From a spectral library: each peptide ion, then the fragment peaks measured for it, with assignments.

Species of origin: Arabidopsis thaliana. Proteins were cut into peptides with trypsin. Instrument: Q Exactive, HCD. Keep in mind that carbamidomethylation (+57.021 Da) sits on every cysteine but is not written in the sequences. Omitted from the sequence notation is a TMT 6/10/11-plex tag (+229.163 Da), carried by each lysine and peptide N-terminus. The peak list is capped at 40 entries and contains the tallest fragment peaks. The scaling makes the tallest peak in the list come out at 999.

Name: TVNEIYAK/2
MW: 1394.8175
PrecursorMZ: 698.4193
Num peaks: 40
136.076 47 imm. Y
173.150 94
175.156 84
188.161 71
226.699 67
226.731 183
230.171 999 whole tag
244.093 51 internal-NE
248.181 79
287.193 80
303.224 164 a1
331.218 465 b1
376.276 445 y1
386.261 53
402.293 92 a2
430.286 216 b2
447.314 404 y2
544.330 203 b3
610.378 481 y3
645.378 213 a4
673.373 688 b4
676.407 80
689.410 129 precursor-H2O++
689.905 152 precursor-NH3++
723.460 273 y4
758.460 107 a5
786.457 398 b5
852.506 115 y5
921.524 55 a6
949.521 334 b6
966.548 282 y6
1020.559 159 b7
1038.581 63
1065.620 165 y7
1166.664 142
1220.690 65
1221.683 74
1223.692 58
1237.706 218
1238.702 564
P(correct): 99%

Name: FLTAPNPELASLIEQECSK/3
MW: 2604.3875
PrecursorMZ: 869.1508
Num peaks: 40
110.073 131
120.082 134 imm. F
136.078 84
199.110 88
212.106 194
226.699 150
226.731 510
227.105 409
230.173 447 whole tag
331.223 255
340.191 125 internal-PEL
376.281 270 y1
427.187 77
438.203 76 internal-PNPE
463.315 156 y2
485.788 78
486.286 116
490.331 75 b2
541.799 106
550.312 149
591.385 101 b3
623.348 181 y3
662.415 510 b4
686.365 348
729.413 159
752.398 141 y4
757.403 999
791.439 115
842.490 219
863.433 75 y5-NH3
871.447 180
873.513 551 b6
874.516 568 b6 13C
881.456 140
882.448 76
1009.508 145 y6
1100.608 134
1122.593 108 y7
1123.573 101
1175.612 78
P(correct): 99%

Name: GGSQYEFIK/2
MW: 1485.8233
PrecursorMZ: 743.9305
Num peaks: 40
226.732 151
229.171 67
230.174 999 whole tag
248.185 74
358.234 110
376.282 363 y1
386.266 318
419.279 181
427.331 111
455.326 209
467.807 157
473.335 210
483.318 74
489.367 119 y2
527.349 171
530.359 341
554.339 74
555.343 561
559.312 121 b4
636.440 95 y3
652.398 75
694.966 332
711.429 69
722.377 92 b5
735.423 67 precursor-NH3++
740.500 357
765.485 67 y4
823.440 73
836.551 72
837.552 488
851.422 263 b6
933.615 92
934.607 870
951.529 70
998.491 202 b7
1111.574 94 b8
1257.696 66
1328.727 134
1329.732 299
1332.737 223
P(correct): 99%